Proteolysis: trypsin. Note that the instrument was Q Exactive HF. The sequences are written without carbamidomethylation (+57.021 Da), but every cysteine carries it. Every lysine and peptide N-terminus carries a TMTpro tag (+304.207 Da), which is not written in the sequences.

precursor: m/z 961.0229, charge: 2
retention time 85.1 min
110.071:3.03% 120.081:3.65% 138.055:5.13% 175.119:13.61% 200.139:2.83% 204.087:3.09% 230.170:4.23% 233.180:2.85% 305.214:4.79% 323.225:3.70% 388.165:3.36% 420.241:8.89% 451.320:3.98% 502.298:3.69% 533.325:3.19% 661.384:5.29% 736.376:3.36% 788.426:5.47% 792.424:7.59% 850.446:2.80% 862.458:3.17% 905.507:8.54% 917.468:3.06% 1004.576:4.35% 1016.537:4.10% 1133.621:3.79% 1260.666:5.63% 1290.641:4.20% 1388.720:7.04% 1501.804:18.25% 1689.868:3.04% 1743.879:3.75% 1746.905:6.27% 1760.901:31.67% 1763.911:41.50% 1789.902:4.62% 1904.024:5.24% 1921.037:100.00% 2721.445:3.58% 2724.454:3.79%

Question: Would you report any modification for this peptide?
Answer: No.

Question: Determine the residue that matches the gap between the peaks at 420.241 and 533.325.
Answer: A difference of 113.084 is observed; it matches leucine or isoleucine (L/I), residue mass 113.084.

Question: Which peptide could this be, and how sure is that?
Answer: DLGAMIVEQGTVLDR (0.99)

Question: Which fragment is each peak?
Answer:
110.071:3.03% [?] 120.081:3.65% [?] 138.055:5.13% [?] 175.119:13.61% [y1] 200.139:2.83% [?] 204.087:3.09% [?] 230.170:4.23% [?] 233.180:2.85% [?] 305.214:4.79% [cleaved tag] 323.225:3.70% [?] 388.165:3.36% [?] 420.241:8.89% [b1] 451.320:3.98% [?] 502.298:3.69% [y4] 533.325:3.19% [b2] 661.384:5.29% [b4] 736.376:3.36% [?] 788.426:5.47% [y7] 792.424:7.59% [b5] 850.446:2.80% [?] 862.458:3.17% [?] 905.507:8.54% [b6] 917.468:3.06% [y8] 1004.576:4.35% [b7] 1016.537:4.10% [y9] 1133.621:3.79% [b8] 1260.666:5.63% [y11] 1290.641:4.20% [?] 1388.720:7.04% [y13] 1501.804:18.25% [y14] 1689.868:3.04% [?] 1743.879:3.75% [?] 1746.905:6.27% [?] 1760.901:31.67% [?] 1763.911:41.50% [?] 1789.902:4.62% [?] 1904.024:5.24% [?] 1921.037:100.00% [precursor] 2721.445:3.58% [?] 2724.454:3.79% [?]

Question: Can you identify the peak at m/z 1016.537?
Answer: Ion y9 is the peak at m/z 1016.537: the last 9 residues (VEQGTVLDR), charge 1+.

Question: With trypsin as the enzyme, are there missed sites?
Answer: No missed sites.